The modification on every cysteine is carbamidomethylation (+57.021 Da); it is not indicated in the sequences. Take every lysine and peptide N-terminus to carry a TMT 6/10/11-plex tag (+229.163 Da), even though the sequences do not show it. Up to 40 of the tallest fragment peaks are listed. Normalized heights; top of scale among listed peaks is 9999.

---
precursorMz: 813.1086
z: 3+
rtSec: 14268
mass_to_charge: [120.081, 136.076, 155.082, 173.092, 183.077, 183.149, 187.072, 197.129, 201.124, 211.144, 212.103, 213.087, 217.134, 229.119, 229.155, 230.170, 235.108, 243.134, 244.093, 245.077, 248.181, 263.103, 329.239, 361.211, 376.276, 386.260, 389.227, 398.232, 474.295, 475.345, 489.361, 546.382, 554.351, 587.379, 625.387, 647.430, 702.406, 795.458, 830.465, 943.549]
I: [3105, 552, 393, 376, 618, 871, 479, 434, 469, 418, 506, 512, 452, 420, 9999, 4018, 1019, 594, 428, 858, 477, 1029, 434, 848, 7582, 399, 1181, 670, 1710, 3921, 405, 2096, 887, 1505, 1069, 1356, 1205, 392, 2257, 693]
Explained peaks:
y1: 376.276
y2: 475.345
y3: 546.382
y4: 647.430
b1: 361.211
b2: 474.295
b3: 587.379
b4: 702.406
b5: 830.465
b6: 943.549
int(TA-H2O): 155.082
int(TA): 173.092
int(AD): 187.072
int(ID-CO): 201.124
int(ID): 229.119
int(DF-CO): 235.108
int(IE): 243.134
int(DQ): 244.093
int(DF): 263.103
imm. F: 120.081
intact tag: 230.170
ID: MLIDQIEADFDAAQTAVK
Assignment confidence: 99%
Runners-up: none close
Theoretical neutral mass: 2436.2976 Da; Precursor error: +2.6 ppm; Share of listed intensity explained: 63%; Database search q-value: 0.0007; Residues whose order the peaks leave open: E7-Q14

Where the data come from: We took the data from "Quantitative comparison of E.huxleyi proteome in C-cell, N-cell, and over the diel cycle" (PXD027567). The origin of the sample is Emiliania huxleyi. The sample was digested using trypsin. Data were collected with HCD fragmentation on Q Exactive HF.